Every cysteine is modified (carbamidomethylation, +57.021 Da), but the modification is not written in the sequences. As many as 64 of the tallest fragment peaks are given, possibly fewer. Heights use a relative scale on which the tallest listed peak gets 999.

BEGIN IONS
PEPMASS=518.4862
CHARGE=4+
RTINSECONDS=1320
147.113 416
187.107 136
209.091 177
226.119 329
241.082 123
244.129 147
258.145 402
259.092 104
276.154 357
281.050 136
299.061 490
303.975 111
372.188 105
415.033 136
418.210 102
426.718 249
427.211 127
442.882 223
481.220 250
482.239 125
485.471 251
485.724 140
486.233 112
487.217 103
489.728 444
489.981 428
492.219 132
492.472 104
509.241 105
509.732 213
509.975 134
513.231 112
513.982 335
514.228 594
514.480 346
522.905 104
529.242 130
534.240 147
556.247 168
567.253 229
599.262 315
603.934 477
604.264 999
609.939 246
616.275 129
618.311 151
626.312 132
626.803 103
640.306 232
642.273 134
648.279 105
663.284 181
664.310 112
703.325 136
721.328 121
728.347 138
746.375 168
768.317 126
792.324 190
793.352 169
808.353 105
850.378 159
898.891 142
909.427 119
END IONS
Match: DKQDEEQRLHEEEEEK (very high)
Modified residues: none
Calculated monoisotopic mass: 2069.9138 Da
Source protein: Calreticulin (CALR, P52193)
Precursor neutral mass: 2069.916 Da
Stretches of unproven order: Q7-H10
Interpreted peaks: y1 at 147.11, b2-H2O at 226.12, int(EE-H2O) at 241.08, b2 at 244.13, y2-H2O at 258.15, int(EE) at 259.09, y2 at 276.15, b3 at 372.19, b10³⁺ at 427.21, y10³⁺ at 442.88, b4 at 487.22, y15⁴⁺ at 489.73, y15⁴⁺ isotope at 489.98, b12³⁺ at 513.23, precursor-H2O⁴⁺ at 513.98, precursor-NH3⁴⁺ at 514.23, precursor-NH3⁴⁺ isotope at 514.48, y4 at 534.24, b13³⁺ at 556.25, y13³⁺ at 567.25, b14³⁺ at 599.26, y14³⁺ at 609.94, b10²⁺ at 640.31, b15³⁺ at 642.27, y5 at 663.28, y11²⁺ at 728.35, y6 at 792.32, y13²⁺ at 850.38

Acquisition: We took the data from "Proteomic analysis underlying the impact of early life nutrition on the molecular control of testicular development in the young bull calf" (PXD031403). Sample source (organism): Bos taurus. Experimental condition: material: testes parenchyma. The protease here was trypsin. Measured on Q Exactive (HCD).